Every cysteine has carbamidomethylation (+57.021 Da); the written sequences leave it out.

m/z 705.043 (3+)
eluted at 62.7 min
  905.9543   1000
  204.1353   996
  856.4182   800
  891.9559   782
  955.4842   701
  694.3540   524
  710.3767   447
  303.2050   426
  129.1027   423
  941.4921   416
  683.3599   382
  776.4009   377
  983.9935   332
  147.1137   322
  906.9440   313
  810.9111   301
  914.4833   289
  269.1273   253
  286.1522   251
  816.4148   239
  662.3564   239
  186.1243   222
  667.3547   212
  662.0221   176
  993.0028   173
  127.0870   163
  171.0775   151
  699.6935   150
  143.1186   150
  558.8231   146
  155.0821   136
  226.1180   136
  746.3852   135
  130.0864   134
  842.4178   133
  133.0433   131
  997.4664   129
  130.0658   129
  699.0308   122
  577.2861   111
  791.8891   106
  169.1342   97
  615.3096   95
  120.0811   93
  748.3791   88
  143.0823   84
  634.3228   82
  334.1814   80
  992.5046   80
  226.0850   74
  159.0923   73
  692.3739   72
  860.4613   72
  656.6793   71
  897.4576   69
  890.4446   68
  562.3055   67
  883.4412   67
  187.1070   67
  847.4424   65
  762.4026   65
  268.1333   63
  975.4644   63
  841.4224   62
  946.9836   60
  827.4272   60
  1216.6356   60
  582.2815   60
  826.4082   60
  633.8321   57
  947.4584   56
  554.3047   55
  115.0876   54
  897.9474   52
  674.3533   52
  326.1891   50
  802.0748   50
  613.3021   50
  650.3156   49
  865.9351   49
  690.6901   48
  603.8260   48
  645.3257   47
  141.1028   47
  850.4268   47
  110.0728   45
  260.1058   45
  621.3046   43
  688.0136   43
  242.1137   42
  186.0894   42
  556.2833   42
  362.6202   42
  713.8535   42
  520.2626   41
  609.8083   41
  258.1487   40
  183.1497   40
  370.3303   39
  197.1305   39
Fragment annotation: [(147.1137, "y1"), (204.1353, "y2"), (303.2050, "y3"), (562.3055, "y5"), (748.3791, "y6"), (847.4424, "y7"), (558.8231, "y9²⁺"), (710.3767, "y12²⁺"), (816.4148, "y14²⁺"), (914.4833, "y16²⁺"), (662.0221, "y17³⁺"), (286.1522, "b2"), (694.3540, "b6"), (997.4664, "b9"), (577.2861, "b10²⁺"), (633.8321, "b11²⁺"), (683.3599, "b12²⁺"), (776.4009, "b13²⁺"), (856.4182, "b14²⁺"), (905.9543, "b15²⁺"), (955.4842, "b16²⁺"), (983.9935, "b17²⁺"), (129.1027, "y1-H2O"), (130.0864, "y1-NH3"), (186.1243, "y2-H2O"), (187.1070, "y2-NH3"), (269.1273, "b2-NH3"), (674.3533, "b12-H2O²⁺"), (946.9836, "b16-NH3²⁺"), (699.0308, "precursor-H2O³⁺"), (169.1342, "internal PV-CO"), (197.1305, "internal PV"), (260.1058, "internal CV"), (133.0433, "immonium C(cam)"), (159.0923, "immonium W"), (662.3564, "y17³⁺ isotope")]
Candidate sequences:
  ERPVPDTSDRIVWCVVGK - 90%
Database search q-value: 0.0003
Residues the ladder does not order: P3-V4, P5-D6, T7-D9

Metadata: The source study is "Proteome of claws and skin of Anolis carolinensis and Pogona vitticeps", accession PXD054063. The study's record names Anolis carolinensis and Pogona vitticeps. Proteins were proteolysed with trypsin. Note that the data were acquired on Orbitrap Exploris 480 with HCD fragmentation.